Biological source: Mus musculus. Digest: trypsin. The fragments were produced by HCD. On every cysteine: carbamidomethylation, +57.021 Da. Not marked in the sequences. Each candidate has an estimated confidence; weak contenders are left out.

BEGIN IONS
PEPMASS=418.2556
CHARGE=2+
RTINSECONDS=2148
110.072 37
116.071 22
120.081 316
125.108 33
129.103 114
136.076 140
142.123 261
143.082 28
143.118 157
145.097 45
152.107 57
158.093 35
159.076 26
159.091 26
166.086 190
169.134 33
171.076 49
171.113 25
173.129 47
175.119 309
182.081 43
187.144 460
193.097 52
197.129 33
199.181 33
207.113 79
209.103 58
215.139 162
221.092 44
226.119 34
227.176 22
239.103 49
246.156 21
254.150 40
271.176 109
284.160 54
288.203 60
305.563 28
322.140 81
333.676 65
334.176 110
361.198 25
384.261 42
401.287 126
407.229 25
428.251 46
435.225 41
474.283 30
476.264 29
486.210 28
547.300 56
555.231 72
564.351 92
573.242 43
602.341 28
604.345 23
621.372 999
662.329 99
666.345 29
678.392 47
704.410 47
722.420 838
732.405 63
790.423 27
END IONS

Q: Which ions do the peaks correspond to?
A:
- 136.076: imm(Y)
- 158.093: y1-NH3+
- 159.076: int TG
- 175.119: y1+
- 187.144: a2+
- 193.097: int GY-CO
- 197.129: b2-H2O+
- 199.181: int II-CO
- 215.139: b2+
- 221.092: int GY
- 227.176: int II
- 254.150: b3-H2O+
- 271.176: y2-NH3+
- 288.203: y2+
- 322.140: int TGY
- 334.176: int GYI
- 384.261: y3-NH3+
- 401.287: y3+
- 407.229: a4+
- 435.225: b4+
- 564.351: y4+
- 604.345: y5-NH3+
- 621.372: y5+
- 704.410: y6-H2O+
- 722.420: y6+

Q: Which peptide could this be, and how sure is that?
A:
1. ITGYIIR 99%

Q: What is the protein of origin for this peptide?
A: Fibronectin (Fn1, P11276), residues 1475 to 1481.

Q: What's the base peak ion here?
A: m/z 621.372 is labelled y5+, which refers to the last 5 residues (GYIIR), charge 1+.

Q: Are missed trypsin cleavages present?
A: None present.

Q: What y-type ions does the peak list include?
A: y1, y2, y3, y4, y5 and y6.